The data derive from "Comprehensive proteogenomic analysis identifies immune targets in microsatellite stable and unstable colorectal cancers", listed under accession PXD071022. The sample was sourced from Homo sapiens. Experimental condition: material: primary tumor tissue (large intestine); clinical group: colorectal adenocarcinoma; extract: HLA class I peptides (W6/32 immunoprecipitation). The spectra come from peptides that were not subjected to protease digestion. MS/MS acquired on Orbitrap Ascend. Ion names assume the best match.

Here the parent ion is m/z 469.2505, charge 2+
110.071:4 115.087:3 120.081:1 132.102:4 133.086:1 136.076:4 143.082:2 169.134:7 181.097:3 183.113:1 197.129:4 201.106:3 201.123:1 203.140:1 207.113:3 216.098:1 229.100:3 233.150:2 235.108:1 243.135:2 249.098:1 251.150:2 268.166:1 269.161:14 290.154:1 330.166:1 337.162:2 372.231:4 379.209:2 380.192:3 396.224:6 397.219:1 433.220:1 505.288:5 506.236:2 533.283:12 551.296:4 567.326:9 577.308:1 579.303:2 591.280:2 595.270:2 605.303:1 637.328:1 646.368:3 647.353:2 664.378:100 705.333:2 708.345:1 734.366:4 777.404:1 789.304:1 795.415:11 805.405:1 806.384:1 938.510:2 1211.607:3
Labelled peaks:
132.102: y1 +L
269.161: y2 +H
397.219: y3 +Q
567.326: y5 +VA
664.378: y6 +P
795.415: y7 +M
143.082: b2 +AA
251.150: y2-H2O
379.209: y3-H2O
380.192: y3-NH3
647.353: y6-NH3
115.087: a2
169.134: int PV-CO
197.129: int PV
201.106: int MP-CO
229.100: int MP
268.166: int PVA
337.162: int AQH
396.224: int PVAQ
533.283: int PVAQH
110.071: Imm-H
Assignment: AAMPVAQHL
ID confidence: 99%
Calculated monoisotopic mass: 936.4851 Da
Mass error: +1.4 ppm
Explained intensity: 73%
Backbone bonds with an ion: 6 of 8
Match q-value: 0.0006
From protein: 2-hydroxyacyl-CoA lyase 2 (ILVBL, A1L0T0)
Residues: 437-445
Observed mass: 936.486 Da
Order not fixed by the main ion series: V5-A6